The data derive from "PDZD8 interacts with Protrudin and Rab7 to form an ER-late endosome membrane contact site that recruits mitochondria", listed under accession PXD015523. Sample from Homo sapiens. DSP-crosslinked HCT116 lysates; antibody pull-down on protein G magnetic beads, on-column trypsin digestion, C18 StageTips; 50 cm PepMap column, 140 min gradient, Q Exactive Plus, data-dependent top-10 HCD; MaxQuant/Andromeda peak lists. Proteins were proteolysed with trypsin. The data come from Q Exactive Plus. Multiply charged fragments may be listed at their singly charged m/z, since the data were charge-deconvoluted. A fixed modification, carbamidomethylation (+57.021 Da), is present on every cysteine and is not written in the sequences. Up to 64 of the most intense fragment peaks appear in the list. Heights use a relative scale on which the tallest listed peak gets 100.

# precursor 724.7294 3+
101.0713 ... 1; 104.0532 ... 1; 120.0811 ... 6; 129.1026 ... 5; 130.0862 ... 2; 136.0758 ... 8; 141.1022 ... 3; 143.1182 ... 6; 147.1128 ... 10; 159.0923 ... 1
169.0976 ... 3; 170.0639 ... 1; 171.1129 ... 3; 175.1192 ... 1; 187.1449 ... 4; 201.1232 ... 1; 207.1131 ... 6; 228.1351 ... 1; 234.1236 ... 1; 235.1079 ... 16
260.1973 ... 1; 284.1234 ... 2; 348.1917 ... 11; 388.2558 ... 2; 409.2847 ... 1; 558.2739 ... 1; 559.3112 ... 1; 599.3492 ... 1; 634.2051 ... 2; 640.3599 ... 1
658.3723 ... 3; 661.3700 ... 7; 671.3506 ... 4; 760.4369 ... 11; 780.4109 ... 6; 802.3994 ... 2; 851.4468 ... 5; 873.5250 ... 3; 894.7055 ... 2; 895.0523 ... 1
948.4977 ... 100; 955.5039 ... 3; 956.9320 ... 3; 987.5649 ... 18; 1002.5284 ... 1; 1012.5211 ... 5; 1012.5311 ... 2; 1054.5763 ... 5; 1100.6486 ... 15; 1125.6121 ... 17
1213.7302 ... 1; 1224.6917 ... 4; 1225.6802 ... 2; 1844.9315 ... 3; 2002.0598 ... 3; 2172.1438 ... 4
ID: AVGPEITKTDLVPAFQNLMK (confidence 0.90)
Modified residues: none | Chemical formula: C98H162N24O29S | Calculated mass: 2171.1660 Da | Error: +0.2 ppm | Explained intensity: 57% | Protein's organism: Homo sapiens
Assigned peaks: 101.0713 is Q immonium | 104.0532 is M immonium | 120.0811 is F immonium | 129.1026 is y1-H2O | 130.0862 is y1-NH3 | 141.1022 is internal-PA-CO | 143.1182 is a2 | 147.1128 is y1 | 169.0976 is internal-PA | 171.1129 is b2 | 228.1351 is b3 | 284.1234 is internal-GPE | 661.3700 is b13^2 | 671.3506 is internal-PAFQNL | 780.4109 is y6 | 851.4468 is y7 | 948.4977 is y8 | 1012.5311 is b10 | 1125.6121 is b11 | 1224.6917 is b12 | 2002.0598 is y18